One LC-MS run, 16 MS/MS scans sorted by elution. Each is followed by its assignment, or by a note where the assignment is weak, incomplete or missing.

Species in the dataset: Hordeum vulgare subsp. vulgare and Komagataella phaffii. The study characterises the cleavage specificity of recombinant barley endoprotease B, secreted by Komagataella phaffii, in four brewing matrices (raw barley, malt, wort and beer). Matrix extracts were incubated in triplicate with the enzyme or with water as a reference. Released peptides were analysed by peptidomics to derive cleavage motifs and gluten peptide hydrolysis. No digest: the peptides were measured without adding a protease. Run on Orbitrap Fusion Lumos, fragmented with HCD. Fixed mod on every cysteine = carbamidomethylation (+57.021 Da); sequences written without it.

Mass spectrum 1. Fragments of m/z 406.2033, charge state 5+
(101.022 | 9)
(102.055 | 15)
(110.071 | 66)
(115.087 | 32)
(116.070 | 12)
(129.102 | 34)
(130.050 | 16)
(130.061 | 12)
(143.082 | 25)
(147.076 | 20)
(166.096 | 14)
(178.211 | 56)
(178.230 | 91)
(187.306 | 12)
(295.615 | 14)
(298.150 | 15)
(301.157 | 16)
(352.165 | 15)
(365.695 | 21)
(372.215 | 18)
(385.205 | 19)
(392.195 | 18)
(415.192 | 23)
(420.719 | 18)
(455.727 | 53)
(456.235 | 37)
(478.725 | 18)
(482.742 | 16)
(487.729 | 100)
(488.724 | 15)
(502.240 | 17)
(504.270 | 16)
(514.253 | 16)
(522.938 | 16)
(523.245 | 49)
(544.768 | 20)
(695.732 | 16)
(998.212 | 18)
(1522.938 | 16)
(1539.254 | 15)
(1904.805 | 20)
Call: EARQRM(+15.99)ADAAAAAGHKTQQ [90%]
Modifications: oxidation on M6 | Chemical formula: C80H135N31O29S
Marked peaks:
mz,ion
102.055,a1
110.071,H immonium
130.050,y1-NH3
147.076,y1
385.205,y7++
420.719,y8++
456.235,y9++
478.725,b8-H2O++
482.742,y10-H2O++
487.729,b8++
504.270,y4
523.245,b9++

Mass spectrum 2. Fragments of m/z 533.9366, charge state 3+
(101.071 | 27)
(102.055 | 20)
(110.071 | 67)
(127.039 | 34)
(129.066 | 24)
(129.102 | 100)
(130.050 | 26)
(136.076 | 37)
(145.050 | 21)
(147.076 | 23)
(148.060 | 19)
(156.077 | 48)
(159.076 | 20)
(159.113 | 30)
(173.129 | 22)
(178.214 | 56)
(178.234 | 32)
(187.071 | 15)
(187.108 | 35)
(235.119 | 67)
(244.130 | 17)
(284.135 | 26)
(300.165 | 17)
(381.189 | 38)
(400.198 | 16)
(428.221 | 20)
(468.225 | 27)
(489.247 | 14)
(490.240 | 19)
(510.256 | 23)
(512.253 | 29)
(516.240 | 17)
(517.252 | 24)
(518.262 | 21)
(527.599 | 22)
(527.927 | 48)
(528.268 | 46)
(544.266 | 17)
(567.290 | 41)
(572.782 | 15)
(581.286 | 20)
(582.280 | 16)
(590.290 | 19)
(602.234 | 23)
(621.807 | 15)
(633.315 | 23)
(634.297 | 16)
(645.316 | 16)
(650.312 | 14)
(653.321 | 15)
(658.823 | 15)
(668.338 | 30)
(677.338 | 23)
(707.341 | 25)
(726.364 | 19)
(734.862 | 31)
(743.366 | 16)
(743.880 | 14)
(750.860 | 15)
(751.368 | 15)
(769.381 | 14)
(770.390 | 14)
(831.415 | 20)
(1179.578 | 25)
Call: VSPHPGQQTTVSPHQ [99%]
Modifications: none | Chemical formula: C68H106N22O23
Marked peaks:
mz,ion
101.071,Q immonium
110.071,H immonium
129.066,y1-H2O
130.050,y1-NH3
147.076,y1
159.113,a2
187.108,b2
284.135,y2
381.189,y3
468.225,y4
517.252,b10++
518.262,b5
527.927,p-H2O+++
528.268,p-NH3+++
567.290,y5
581.286,y11-H2O++
590.290,y11++
650.312,b13-NH3++
658.823,b13++
668.338,y6
707.341,y13++
750.860,y14++
751.368,y7-H2O
769.381,y7
770.390,y7 M+1
831.415,b8
1179.578,y11

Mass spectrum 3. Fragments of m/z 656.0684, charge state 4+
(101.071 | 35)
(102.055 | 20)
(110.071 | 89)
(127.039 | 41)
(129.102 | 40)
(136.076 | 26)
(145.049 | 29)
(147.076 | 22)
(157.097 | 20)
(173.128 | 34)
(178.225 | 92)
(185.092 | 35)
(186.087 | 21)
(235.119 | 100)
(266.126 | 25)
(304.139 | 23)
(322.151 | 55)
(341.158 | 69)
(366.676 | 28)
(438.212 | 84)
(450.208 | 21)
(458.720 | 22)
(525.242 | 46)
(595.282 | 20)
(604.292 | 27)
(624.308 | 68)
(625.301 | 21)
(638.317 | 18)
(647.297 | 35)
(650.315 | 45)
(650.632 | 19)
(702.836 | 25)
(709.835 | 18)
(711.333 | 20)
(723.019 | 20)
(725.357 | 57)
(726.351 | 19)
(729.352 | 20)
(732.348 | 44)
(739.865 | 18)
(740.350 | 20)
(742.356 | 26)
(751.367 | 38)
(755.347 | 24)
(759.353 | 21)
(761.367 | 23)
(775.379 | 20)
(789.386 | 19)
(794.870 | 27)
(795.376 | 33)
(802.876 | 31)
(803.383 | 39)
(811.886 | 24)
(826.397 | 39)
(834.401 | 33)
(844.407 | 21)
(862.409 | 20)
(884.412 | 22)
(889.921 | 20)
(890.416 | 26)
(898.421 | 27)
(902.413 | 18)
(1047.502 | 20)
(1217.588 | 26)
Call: no peptide assigned

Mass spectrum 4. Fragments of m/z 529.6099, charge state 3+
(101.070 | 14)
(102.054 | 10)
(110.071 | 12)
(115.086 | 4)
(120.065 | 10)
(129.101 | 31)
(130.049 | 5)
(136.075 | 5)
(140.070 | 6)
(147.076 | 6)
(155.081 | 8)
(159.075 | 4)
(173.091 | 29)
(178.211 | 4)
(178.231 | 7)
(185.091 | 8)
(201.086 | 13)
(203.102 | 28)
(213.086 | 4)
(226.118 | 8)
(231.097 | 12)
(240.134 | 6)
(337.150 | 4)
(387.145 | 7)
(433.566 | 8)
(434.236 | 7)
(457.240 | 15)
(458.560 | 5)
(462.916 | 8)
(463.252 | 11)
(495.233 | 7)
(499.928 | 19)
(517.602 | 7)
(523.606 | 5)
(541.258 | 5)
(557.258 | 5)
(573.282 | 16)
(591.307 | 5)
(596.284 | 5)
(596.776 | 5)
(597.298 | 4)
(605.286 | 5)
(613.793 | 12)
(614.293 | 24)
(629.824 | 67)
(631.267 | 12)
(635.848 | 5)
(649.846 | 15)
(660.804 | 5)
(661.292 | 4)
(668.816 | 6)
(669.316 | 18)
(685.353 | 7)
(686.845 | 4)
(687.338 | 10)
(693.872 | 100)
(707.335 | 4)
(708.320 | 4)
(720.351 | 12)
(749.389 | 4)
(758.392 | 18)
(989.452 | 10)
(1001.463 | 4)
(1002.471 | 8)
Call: AEKLRPGDEERSLS [99%]
Modifications: none | Chemical formula: C65H111N21O25 | Species: Hordeum vulgare
Marked peaks:
mz,ion
102.054,E immonium
155.081,int PG
173.091,a2
201.086,b2
434.236,b8++
462.916,y12+++
463.252,y12+++ M+1
495.233,y9++
523.606,p-H2O+++
573.282,y10++
591.307,y5
629.824,y11++
685.353,y12-NH3++
693.872,y12++
720.351,y6
749.389,y13-H2O++
758.392,y13++
989.452,y9

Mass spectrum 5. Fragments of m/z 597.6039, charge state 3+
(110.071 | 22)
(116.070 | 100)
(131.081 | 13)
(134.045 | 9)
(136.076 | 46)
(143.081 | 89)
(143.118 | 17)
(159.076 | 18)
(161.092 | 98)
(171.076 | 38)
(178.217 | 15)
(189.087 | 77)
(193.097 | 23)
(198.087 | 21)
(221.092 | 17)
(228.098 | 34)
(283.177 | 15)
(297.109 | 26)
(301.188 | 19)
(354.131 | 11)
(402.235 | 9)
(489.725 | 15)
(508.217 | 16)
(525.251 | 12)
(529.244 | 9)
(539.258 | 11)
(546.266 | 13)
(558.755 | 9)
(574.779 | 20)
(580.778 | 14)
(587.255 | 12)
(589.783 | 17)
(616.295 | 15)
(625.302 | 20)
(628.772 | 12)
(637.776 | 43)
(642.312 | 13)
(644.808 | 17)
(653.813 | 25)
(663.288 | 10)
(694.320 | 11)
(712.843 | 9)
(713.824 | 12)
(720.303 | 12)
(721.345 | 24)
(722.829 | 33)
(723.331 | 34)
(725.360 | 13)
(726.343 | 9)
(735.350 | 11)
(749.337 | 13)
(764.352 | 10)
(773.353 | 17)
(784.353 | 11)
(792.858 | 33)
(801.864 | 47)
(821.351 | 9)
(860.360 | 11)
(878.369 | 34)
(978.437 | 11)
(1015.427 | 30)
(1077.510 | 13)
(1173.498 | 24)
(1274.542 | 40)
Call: STGTGITGTHGTGHTAGYD [99%]
Modifications: none | Chemical formula: C73H111N23O30
Marked peaks:
mz,ion
110.071,H immonium
131.081,int TG-CO
134.045,y1
136.076,Y immonium
159.076,int TG
161.092,a2
171.076,b2-H2O
189.087,b2
193.097,int GY-CO
221.092,int GY
228.098,b3-H2O
297.109,y2
354.131,y3
508.217,y10++
587.255,y12++
628.772,y13-H2O++
637.776,y13++
694.320,y14++
713.824,y15-H2O++
720.303,y7
722.829,y15++
723.331,y15++ M+1
764.352,y16-H2O++
773.353,y16++
792.858,y17-H2O++
801.864,y17++
821.351,y8
860.360,y9-H2O
878.369,y9
1015.427,y10
1173.498,y12
1274.542,y13

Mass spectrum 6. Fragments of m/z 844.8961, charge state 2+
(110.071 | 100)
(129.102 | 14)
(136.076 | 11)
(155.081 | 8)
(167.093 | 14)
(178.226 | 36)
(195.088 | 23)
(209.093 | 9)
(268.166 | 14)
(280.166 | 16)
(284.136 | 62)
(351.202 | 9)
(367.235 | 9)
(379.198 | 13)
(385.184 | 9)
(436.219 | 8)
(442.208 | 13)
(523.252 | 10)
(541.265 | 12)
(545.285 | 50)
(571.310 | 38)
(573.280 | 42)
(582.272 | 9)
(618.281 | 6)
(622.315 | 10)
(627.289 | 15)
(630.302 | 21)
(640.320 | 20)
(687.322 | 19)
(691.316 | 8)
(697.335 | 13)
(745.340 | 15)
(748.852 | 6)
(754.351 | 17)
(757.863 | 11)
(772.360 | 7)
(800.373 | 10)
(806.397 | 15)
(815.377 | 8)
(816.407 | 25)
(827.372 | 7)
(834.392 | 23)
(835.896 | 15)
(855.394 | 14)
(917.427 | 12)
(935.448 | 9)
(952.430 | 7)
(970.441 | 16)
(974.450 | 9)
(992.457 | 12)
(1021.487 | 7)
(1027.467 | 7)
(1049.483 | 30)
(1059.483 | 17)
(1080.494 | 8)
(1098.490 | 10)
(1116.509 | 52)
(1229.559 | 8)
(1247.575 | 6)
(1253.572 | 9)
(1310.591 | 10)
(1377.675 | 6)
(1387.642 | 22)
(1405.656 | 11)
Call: (-17.03)-QPVAGHGGFTGGPTGTHGA [99%]
Modifications: cyclisation to pyroglutamate on the N-terminus | Chemical formula: C73H105N23O24
Marked peaks:
mz,ion
110.071,H immonium
155.081,int GP
167.093,int GH-CO
195.088,int GH
209.093,b2
268.166,int PVA
280.166,a3
284.136,y3
351.202,a4
379.198,b4
385.184,y4
436.219,b5
442.208,y5
545.285,a6
573.280,b6
618.281,y14-H2O++
627.289,y14++
630.302,b7
687.322,b8
691.316,y16++
697.335,y8
754.351,y9
800.373,b18++
806.397,a9
834.392,b9
835.896,p-H2O++
855.394,y10
917.427,b10-H2O
935.448,b10
974.450,b11-H2O
992.457,b11
1021.487,a12
1049.483,b12
1059.483,y12
1098.490,y13-H2O
1116.509,y13
1247.575,b14
1253.572,y14
1310.591,y15
1387.642,b16-H2O
1405.656,b16

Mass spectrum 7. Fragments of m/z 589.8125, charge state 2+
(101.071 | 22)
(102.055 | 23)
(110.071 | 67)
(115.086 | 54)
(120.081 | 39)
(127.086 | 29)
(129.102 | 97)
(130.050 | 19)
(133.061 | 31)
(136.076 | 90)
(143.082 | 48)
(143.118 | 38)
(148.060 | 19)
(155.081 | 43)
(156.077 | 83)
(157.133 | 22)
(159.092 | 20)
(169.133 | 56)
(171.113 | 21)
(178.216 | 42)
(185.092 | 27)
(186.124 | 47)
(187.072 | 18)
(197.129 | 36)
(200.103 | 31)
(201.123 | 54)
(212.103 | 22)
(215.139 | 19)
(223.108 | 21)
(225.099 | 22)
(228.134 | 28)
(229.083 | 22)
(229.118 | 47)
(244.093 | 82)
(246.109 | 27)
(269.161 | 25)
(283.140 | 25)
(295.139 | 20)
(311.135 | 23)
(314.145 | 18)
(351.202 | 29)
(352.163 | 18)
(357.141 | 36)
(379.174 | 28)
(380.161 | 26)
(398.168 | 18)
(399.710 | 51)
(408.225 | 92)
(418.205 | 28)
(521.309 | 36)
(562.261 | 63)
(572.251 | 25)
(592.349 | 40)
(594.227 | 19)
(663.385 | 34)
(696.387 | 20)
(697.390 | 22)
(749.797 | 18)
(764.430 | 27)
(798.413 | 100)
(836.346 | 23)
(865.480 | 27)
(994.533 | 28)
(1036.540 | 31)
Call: AAGNTTAAIGKGF [99%]
Modifications: none | Chemical formula: C51H83N15O17
Marked peaks:
mz,ion
115.086,a2
120.081,F immonium
143.082,b2
200.103,b3
223.108,y2
314.145,b4
351.202,y3
398.168,b5-NH3
408.225,y4
521.309,y5
592.349,y6
663.385,y7
764.430,y8
865.480,y9
1036.540,y11

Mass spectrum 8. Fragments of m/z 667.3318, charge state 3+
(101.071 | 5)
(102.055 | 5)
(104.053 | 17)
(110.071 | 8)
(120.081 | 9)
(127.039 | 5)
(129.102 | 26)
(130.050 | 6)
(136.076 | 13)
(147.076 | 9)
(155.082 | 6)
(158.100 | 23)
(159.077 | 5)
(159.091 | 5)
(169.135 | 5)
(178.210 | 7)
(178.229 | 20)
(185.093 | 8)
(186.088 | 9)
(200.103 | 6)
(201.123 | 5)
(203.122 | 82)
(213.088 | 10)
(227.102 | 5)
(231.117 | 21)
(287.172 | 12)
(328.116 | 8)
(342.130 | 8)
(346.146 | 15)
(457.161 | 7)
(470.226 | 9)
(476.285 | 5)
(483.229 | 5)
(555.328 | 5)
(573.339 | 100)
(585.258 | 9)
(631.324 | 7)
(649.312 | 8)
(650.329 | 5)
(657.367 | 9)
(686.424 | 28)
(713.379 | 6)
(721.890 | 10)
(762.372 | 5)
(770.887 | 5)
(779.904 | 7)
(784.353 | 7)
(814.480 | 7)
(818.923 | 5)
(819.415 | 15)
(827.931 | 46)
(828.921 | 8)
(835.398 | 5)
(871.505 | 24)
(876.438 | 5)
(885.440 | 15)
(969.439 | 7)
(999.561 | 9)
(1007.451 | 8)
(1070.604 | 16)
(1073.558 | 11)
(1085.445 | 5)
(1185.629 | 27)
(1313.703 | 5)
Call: MVDPDEKDAQGQLPSRTL [99%]
Modifications: none | Chemical formula: C83H138N24O31S | Species: Hordeum vulgare
Marked peaks:
mz,ion
101.071,Q immonium
102.055,E immonium
104.053,M immonium
185.093,int PS
186.088,int QG
200.103,int AQ
203.122,a2
213.088,int DP
231.117,b2
287.172,y5++
328.116,int DPD
342.130,int PDE
346.146,b3
457.161,int DPDE
470.226,int PDEK
476.285,y4
555.328,y5-H2O
573.339,y5
585.258,int PDEKD
657.367,y12++
686.424,y6
713.379,y13-NH3++
721.890,y13++
770.887,y14-NH3++
814.480,y7
818.923,y15-H2O++
819.415,y15-NH3++
827.931,y15++
871.505,y8
876.438,y16-H2O++
885.440,y16++
999.561,y9
1070.604,y10
1185.629,y11

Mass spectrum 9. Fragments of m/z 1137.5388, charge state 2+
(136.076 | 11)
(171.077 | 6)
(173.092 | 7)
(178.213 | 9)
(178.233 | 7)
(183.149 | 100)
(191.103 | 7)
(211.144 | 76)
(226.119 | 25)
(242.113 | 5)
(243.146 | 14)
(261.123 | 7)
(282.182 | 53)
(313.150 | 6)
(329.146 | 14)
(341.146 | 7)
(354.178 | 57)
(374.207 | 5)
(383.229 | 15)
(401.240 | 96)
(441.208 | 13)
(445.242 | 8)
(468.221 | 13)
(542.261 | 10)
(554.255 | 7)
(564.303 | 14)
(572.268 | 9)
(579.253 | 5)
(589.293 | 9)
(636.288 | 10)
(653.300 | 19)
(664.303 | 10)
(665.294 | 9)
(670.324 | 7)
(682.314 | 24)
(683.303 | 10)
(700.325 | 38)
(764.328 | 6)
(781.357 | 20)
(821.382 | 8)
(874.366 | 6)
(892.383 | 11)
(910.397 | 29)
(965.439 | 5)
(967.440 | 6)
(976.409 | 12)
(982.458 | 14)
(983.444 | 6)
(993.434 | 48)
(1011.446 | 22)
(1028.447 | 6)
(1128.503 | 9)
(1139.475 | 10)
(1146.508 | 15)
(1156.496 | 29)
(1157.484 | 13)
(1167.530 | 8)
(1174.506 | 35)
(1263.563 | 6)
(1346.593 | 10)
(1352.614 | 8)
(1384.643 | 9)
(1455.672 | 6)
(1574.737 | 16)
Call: SATSPQQPGQGQGQQETYPIAT [90%]
Modifications: none | Chemical formula: C95H148N28O37
Marked peaks:
mz,ion
136.076,Y immonium
173.092,y2-H2O
191.103,y2
242.113,b3-H2O
282.182,int PIA
313.150,int SPQ
329.146,b4-H2O
354.178,int PQQ
374.207,int YPI
383.229,y4-H2O
401.240,y4
441.208,int SPQQ
445.242,int YPIA
468.221,int PGQGQ
554.255,b6-H2O
564.303,y5
572.268,b6
682.314,b7-H2O
683.303,b7-NH3
700.325,b7
965.439,b10-NH3
982.458,b10
1167.530,b12
1352.614,b14
1574.737,y15

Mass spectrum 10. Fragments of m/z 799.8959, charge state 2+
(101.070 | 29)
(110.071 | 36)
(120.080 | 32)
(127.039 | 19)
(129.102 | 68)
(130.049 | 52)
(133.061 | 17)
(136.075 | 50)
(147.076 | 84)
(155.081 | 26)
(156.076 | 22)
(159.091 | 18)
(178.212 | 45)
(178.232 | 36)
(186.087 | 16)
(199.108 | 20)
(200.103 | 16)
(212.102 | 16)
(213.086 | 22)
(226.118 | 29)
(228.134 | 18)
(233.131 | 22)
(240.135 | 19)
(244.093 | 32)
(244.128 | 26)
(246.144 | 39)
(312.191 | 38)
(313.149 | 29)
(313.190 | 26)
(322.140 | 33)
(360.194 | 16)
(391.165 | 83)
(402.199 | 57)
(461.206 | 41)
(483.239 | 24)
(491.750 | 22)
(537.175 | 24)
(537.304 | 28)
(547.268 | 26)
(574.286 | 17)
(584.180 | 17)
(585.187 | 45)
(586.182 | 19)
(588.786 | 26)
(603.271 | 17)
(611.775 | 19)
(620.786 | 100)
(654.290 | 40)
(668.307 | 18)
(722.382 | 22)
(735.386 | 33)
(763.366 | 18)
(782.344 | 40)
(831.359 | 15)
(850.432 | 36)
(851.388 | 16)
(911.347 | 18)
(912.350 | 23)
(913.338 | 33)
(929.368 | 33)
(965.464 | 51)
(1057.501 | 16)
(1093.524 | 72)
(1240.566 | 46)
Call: TPLPQGQQDQM(+15.99)LVQ [99%]
Modifications: oxidation on M11 | Chemical formula: C67H111N19O24S | Species: Hordeum vulgare
Marked peaks:
mz,ion
101.070,Q immonium
130.049,y1-NH3
147.076,y1
199.108,b2
228.134,y2-H2O
246.144,y2
312.191,b3
360.194,int M(+15.99)LV
537.304,b5
722.382,b7
850.432,b8
965.464,b9
1093.524,b10
1240.566,b11

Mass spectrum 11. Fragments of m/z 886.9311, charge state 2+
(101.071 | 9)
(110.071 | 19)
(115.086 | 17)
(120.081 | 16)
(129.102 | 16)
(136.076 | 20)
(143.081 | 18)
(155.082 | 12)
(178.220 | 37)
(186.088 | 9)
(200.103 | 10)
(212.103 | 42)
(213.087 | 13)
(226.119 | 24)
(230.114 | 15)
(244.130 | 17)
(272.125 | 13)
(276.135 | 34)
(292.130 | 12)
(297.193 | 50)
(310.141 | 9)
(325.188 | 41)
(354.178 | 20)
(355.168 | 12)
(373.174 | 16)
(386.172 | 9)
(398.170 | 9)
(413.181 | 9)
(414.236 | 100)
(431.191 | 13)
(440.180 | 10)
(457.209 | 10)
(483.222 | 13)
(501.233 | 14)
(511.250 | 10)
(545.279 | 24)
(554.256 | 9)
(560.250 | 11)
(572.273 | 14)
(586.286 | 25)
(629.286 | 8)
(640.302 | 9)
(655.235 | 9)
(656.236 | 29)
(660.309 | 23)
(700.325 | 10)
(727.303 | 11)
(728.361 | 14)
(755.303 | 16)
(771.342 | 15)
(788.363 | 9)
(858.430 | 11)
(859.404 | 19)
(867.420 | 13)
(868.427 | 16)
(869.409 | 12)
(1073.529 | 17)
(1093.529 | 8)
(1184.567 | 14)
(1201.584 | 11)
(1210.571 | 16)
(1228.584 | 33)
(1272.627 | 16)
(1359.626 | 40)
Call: AAETQAQGEDKVMPGGLA [90%]
Modifications: none | Chemical formula: C73H121N21O28S
Marked peaks:
mz,ion
101.071,Q immonium
115.086,a2
143.081,b2
212.103,int PGG
244.130,a3
272.125,b3
325.188,int PGGL
373.174,b4
414.236,y5
483.222,b5-H2O
501.233,b5
545.279,y6
554.256,b6-H2O
572.273,b6
700.325,b7
1073.529,y11
1184.567,y12-NH3
1201.584,y12
1210.571,b12-H2O
1228.584,b12
1272.627,y13
1359.626,b13

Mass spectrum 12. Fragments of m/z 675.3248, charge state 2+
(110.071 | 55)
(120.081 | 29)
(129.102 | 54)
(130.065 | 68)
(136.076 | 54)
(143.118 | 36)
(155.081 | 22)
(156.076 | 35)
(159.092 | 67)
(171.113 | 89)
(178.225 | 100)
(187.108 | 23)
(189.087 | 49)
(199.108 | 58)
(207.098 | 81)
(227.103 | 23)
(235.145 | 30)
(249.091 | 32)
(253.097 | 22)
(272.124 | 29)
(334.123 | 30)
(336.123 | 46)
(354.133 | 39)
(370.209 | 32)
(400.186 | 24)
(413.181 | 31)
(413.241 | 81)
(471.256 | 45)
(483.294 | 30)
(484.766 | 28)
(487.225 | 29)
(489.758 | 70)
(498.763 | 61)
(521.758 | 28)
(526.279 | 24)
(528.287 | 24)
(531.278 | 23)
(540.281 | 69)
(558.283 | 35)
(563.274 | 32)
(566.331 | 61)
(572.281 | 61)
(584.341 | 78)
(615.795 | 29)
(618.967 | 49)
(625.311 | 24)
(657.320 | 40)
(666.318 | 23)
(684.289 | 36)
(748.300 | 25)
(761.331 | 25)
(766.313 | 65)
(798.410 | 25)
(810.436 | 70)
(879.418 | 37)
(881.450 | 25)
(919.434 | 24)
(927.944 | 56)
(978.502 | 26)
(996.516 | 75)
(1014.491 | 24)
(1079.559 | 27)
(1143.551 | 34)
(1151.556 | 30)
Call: TPGSKLPEWM(+15.99)TS [99%]
Modifications: oxidation on M10 | Chemical formula: C59H92N14O20S | Species: Hordeum vulgare
Marked peaks:
mz,ion
155.081,int PG
159.092,W immonium
171.113,a2
189.087,y2-H2O
199.108,b2
207.098,y2
227.103,int PE
249.091,int M(+15.99)T
334.123,int WM(+15.99)
336.123,y3-H2O
354.133,y3
370.209,int PGSK
413.181,int PEW
471.256,b5
483.294,int PGSKL
489.758,b9-H2O++
498.763,b9++
563.274,b10-H2O++
566.331,b6-H2O
572.281,b10++
584.341,b6
615.795,y11-H2O++
666.318,p-H2O++
748.300,y6-H2O
766.313,y6
810.436,b8
978.502,b9-H2O
996.516,b9
1079.559,b10-CH4SO
1143.551,b10

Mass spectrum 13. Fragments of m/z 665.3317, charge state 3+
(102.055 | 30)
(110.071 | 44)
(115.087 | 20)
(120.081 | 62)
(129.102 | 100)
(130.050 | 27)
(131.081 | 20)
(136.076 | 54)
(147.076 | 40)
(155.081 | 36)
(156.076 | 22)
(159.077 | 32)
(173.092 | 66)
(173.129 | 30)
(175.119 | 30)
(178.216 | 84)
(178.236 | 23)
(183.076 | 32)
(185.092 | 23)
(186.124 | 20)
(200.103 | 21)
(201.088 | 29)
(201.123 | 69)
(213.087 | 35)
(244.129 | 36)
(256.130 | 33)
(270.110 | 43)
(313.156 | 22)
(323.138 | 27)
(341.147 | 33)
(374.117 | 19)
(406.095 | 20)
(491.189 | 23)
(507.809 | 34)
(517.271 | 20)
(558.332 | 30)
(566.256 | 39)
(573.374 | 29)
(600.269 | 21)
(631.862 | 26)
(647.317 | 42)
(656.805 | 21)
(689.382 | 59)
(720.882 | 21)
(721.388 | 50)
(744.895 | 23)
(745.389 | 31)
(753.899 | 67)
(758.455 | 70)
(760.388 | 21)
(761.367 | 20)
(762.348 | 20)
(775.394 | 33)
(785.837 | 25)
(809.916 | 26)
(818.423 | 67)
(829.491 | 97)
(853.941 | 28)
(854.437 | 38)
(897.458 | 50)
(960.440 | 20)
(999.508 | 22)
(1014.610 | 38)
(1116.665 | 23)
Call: EASAEEDFTGKAGQSVVLR [99%]
Modifications: none | Chemical formula: C84H136N24O32
Marked peaks:
mz,ion
102.055,a1
120.081,F immonium
131.081,int AS-CO
159.077,int AS
173.092,a2
175.119,y1
183.076,b2-H2O
186.124,int GK
201.088,b2
270.110,b3-H2O
341.147,b4-H2O
507.809,y10++
558.332,y11++
573.374,y5
631.862,y12++
689.382,y13++
744.895,y14-H2O++
745.389,y14-NH3++
753.899,y14++
758.455,y7
809.916,y15-NH3++
818.423,y15++
829.491,y8
853.941,y16++
854.437,y16++ M+1
897.458,y17++
1014.610,y10

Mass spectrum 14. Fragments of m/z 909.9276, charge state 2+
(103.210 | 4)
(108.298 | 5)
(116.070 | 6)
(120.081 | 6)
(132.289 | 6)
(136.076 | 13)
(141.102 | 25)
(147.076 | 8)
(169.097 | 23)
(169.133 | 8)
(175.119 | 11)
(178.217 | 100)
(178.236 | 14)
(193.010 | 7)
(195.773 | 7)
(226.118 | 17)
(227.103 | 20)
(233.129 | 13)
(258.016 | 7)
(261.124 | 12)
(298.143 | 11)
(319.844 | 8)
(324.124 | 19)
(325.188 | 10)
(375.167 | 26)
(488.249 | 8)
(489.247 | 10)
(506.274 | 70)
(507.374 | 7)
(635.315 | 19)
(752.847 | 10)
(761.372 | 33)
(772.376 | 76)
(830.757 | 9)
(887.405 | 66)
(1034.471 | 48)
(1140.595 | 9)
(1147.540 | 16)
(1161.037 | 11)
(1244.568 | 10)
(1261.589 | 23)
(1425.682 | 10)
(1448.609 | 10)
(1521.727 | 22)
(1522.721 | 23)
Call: APEPYNLFDHEPSFR [99%]
Modifications: none | Chemical formula: C84H115N21O25 | Species: Hordeum vulgare
Marked peaks:
mz,ion
120.081,F immonium
136.076,Y immonium
141.102,a2
169.097,b2
175.119,y1
227.103,int PE
233.129,int PY-CO
261.124,int PY
298.143,b3
375.167,int PYN
488.249,int PYNL
489.247,y4-NH3
506.274,y4
635.315,y5
752.847,y12-NH3++
761.372,y12++
772.376,y6
887.405,y7
1034.471,y8
1147.540,y9
1244.568,y10-NH3
1261.589,y10
1521.727,y12
1522.721,y12 M+1

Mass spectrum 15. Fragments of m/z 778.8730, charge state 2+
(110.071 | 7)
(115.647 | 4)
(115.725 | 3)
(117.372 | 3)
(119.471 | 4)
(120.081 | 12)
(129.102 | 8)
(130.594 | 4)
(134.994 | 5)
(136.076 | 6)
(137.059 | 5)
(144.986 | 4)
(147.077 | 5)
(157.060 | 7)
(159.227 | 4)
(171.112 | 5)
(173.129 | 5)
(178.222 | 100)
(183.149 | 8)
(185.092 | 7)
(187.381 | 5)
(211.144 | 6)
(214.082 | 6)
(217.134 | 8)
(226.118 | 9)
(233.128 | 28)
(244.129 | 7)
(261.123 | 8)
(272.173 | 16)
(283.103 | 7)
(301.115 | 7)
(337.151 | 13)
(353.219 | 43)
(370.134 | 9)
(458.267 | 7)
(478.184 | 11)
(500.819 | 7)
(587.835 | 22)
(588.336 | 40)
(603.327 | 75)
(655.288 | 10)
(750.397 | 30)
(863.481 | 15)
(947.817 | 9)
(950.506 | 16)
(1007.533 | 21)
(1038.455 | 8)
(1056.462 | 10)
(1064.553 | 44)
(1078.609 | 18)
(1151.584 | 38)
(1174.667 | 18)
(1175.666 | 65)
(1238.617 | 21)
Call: SGSSSSGGSLFPSFPR [99%]
Modifications: none | Chemical formula: C67H101N19O24 | Species: Hordeum vulgare
Marked peaks:
mz,ion
120.081,F immonium
214.082,b3-H2O
272.173,y2
301.115,b4-H2O
603.327,y5
750.397,y6
863.481,y7
950.506,y8
1007.533,y9
1064.553,y10
1151.584,y11
1238.617,y12

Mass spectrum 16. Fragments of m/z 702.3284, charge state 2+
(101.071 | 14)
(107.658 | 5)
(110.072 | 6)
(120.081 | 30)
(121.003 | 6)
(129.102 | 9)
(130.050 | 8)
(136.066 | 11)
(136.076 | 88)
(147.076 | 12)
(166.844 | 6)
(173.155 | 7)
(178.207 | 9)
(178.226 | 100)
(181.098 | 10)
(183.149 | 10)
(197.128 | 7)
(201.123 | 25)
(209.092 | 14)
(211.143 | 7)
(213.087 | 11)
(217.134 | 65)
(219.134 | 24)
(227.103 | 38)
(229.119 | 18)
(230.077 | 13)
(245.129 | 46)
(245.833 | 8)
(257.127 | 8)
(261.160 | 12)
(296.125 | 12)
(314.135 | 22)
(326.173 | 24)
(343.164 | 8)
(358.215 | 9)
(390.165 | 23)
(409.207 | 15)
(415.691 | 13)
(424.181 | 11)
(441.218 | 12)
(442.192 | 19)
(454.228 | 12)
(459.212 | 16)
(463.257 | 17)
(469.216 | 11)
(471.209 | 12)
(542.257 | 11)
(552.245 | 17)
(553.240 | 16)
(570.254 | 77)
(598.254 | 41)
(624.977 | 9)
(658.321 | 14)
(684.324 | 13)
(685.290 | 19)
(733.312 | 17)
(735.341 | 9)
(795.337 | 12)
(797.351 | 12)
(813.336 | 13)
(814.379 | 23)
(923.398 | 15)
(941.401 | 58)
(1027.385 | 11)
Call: (-17.03)-QPYPESQQPFIS [95%]
Modifications: cyclisation to pyroglutamate on the N-terminus | Chemical formula: C65H90N14O21
Marked peaks:
mz,ion
101.071,Q immonium
120.081,F immonium
136.076,Y immonium
181.098,a2
201.123,y2-H2O
209.092,b2
219.134,y2
296.125,int PES-H2O
314.135,int PES
358.215,int PFI
390.165,int YPE
441.218,a4
442.192,int PESQ
463.257,y4
469.216,b4
570.254,a5
598.254,b5
685.290,b6
795.337,b7-H2O
813.336,b7
923.398,b8-H2O
941.401,b8